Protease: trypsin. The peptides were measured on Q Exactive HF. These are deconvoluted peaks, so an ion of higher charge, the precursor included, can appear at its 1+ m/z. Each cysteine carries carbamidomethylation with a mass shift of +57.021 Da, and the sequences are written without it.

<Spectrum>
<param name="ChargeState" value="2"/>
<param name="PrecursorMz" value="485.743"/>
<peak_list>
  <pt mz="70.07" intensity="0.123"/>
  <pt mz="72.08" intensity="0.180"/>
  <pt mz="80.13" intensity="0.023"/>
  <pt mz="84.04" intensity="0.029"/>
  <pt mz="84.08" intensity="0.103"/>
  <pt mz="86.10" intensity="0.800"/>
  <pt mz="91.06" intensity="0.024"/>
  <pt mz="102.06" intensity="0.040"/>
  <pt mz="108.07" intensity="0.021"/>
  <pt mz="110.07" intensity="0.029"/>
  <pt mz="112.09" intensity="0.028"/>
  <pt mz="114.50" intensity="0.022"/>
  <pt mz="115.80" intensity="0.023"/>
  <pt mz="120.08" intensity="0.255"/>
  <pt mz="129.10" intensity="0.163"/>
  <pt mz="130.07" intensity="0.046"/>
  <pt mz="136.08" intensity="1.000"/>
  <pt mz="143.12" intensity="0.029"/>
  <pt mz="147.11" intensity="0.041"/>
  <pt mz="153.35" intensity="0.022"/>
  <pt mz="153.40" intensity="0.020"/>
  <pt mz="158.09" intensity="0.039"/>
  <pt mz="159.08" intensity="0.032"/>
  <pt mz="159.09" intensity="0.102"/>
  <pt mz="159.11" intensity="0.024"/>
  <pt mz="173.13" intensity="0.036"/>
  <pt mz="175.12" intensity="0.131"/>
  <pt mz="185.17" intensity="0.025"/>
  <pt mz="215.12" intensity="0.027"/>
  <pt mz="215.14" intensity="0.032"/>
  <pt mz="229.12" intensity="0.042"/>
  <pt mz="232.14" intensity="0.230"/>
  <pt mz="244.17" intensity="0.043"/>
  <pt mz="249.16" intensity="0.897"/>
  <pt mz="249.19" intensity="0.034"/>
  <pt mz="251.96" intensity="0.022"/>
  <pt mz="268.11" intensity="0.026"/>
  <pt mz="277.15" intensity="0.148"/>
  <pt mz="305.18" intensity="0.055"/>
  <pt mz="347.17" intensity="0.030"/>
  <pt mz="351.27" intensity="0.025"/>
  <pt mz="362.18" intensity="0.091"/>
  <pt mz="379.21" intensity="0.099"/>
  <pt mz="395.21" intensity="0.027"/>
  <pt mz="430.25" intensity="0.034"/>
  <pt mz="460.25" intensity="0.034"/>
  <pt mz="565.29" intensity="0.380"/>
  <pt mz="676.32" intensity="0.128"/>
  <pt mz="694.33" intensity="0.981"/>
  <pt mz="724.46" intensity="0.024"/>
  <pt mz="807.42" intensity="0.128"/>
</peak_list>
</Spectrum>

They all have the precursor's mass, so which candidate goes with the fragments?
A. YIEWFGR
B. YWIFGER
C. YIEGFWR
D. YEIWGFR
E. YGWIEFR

Select A (YIEWFGR).

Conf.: 99%
Marked peaks: 84.04: imm. E-18; 86.10: imm. L/I; 102.06: imm. E; 112.09: imm. R-17; 120.08: imm. F; 136.08: imm. Y; 158.09: y1-17; 159.09: imm. W; 175.12: y1; 215.12: y2-17; 232.14: y2; 249.16: a2; 277.15: b2; 362.18: y3-17; 379.21: y3; 395.21: y6-18^2; 565.29: y4; 676.32: y5-18; 694.33: y5; 807.42: y6